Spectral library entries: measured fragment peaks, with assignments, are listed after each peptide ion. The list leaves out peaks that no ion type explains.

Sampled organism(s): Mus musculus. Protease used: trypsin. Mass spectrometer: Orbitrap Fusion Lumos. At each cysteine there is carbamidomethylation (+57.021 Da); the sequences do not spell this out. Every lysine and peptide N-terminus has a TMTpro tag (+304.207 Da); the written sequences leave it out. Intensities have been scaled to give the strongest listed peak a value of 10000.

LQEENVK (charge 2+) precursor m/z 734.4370
305.214:10000 "whole tag"
390.303:7083 "a1"
418.298:8771 "b1"
451.319:9827 "y1"
501.192:928 "internal QEEN"
546.356:4818 "b2"
550.387:2754 "y2"
647.404:1848 "a3"
664.429:2450 "y3"
675.399:3286 "b3"
776.446:1275 "y4-NH3"
793.472:1545 "y4"
804.441:3348 "b4"
890.485:1164 "a5"
918.483:4765 "b5"
922.514:1809 "y5"
989.557:1256 "a6"
1017.553:2248 "b6"
1033.548:1028 "y6-NH3"
1050.571:1411 "y6"
Chance of being right: 85%
Could also be: IQEENVK (confidence 15%)